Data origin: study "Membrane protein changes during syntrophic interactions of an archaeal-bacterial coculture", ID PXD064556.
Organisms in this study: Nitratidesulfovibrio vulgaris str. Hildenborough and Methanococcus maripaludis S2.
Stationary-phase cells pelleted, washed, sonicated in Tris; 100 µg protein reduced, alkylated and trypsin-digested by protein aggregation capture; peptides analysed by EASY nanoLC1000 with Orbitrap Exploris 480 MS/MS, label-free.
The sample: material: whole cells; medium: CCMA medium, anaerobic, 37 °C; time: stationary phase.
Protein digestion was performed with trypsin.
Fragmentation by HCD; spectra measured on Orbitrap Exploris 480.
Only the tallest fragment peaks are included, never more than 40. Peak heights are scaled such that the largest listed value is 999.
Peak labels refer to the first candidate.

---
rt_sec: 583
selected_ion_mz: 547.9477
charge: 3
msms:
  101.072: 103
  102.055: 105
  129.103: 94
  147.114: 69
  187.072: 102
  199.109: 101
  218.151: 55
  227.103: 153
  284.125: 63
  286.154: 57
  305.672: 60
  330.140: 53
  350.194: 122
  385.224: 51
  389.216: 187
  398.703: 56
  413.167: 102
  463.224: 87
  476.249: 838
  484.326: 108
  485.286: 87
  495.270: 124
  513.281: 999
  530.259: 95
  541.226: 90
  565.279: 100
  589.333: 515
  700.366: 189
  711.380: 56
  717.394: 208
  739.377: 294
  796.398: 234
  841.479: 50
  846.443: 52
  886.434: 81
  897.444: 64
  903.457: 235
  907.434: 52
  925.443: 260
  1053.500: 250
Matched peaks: 147.11 = y1, 218.15 = y2, 389.22 = y4, 476.25 = y5, 589.33 = y6, 717.39 = y7, 846.44 = y8, 903.46 = y9, 565.28 = y11^2+, 286.15 = b2, 385.22 = b3, 513.28 = b4, 305.67 = b5^2+, 739.38 = b6, 796.40 = b7, 398.70 = b7^2+, 925.44 = b8, 463.22 = b8^2+, 1053.50 = b9, 129.10 = y1-H2O, 700.37 = y7-NH3, 350.19 = y7-H2O^2+, 886.43 = y9-NH3, 495.27 = b4-H2O, 907.43 = b8-H2O, 102.06 = a1, 485.29 = a4, 711.38 = a6, 897.44 = a8, 187.07 = internal-EG, 199.11 = internal-PE-CO, 227.10 = internal-PE, 284.13 = internal-PEG, 330.14 = internal-SGNA, 413.17 = internal-PEGE, 541.23 = internal-PEGEQ, 101.07 = Imm-Q
Matches:
1. ERVQPEGEQISGNAK (very strong)
PTMs: none
Precursor error: +5.8 ppm
Share of listed intensity explained: 96%
Bond coverage: 12 of 14
Source protein: DNA-binding protein (DVU_1745, Q72B91)
Observed mass: 1640.821 Da
Stretches of unproven order: E1-R2, G12-N13